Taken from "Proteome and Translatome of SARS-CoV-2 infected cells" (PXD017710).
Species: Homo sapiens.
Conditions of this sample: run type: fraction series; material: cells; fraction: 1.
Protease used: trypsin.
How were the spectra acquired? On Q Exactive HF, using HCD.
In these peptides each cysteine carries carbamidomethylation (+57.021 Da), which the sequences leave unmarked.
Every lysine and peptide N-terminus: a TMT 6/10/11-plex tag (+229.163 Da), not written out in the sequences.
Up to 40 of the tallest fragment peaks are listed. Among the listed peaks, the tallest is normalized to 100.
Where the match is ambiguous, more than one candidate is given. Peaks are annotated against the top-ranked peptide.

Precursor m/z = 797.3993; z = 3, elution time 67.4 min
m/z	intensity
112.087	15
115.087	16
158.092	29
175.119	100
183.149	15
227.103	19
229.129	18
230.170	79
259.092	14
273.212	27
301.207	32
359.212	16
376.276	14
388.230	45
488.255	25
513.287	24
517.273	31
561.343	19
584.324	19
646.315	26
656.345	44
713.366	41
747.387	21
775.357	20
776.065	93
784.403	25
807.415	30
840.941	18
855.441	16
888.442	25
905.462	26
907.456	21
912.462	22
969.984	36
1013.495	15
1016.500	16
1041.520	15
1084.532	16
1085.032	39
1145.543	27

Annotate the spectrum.
175.119 is y(1), 388.230 is y(4), 517.273 is y(5), 646.315 is y(6), 775.357 is y(7), 888.442 is y(8), 1016.500 is y(9), 1145.543 is y(10), 807.415 is y(15) 2+, 907.456 is y(17) 2+, 301.207 is b(1), 158.092 is y(1)-NH3, 229.129 is y(2)-NH3, 513.287 is b(3)-CH4SO, 584.324 is b(4)-CH4SO, 713.366 is b(5)-CH4SO, 784.403 is b(6)-CH4SO, 855.441 is b(7)-CH4SO, 912.462 is b(8)-CH4SO, 273.212 is a(1), 776.065 is p-CH4SO 3+, 112.087 is imm. R-NH3, 230.170 is whole tag

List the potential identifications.
AM[+15.9949]EAEAAGLREQLEEEAAAR
Reliability: secure
Lower-ranked matches: -